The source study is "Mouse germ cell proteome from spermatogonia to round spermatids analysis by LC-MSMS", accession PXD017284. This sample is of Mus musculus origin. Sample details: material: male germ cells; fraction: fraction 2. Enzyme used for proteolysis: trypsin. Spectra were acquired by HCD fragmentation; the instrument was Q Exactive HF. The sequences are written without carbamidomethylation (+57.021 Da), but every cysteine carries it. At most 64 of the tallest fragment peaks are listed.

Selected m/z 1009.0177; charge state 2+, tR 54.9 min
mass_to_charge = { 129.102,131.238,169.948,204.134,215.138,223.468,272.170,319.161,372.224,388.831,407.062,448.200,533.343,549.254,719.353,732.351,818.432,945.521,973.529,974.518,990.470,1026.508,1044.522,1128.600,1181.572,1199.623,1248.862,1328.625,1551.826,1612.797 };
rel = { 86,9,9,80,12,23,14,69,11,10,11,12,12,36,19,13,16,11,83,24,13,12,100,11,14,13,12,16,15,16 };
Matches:
1. KLYGVQFHPEVGLTEN(+0.98)GK (very high, 99%)
Modifications: deamidation on N16 | Chemical formula: C92H141N23O28 | Calculated monoisotopic mass: 2016.0316 Da | Precursor error: -5.3 ppm | Share of listed intensity explained: 77% | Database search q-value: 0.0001
Matched peaks: 1044.522 y10, 129.102 y1-H2O, 973.529 b8, 204.134 y2, 319.161 y3, 549.254 y5, 719.353 y7, 818.432 y8, 1328.625 y12, 1612.797 y15, 1551.826 b14-H2O, 1181.572 y11, 1199.623 b10, 215.138 LT internal, 1026.508 y10-H2O, 448.200 y4